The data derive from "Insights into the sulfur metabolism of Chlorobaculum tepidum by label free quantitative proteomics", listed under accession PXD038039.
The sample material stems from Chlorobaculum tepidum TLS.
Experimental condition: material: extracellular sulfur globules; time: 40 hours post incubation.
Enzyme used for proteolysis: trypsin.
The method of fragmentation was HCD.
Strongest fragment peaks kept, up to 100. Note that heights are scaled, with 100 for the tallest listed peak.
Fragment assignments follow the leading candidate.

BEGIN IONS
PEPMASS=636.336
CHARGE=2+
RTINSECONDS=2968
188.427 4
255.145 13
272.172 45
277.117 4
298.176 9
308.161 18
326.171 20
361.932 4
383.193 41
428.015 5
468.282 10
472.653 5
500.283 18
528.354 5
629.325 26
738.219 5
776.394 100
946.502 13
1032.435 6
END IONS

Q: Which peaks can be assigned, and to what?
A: y2 272.17, y4 500.28, y5 629.33, y6 776.39, y8 946.50, b3 326.17, b4 383.19, y2-NH3 255.15, b3-H2O 308.16, a3 298.18, FE internal 277.12

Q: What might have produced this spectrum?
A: (pyro)-QTIGIFEVEPR (confidence 99%)

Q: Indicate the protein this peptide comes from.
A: DNA polymerase I (polA, Q8KBW5), residues 502 to 512.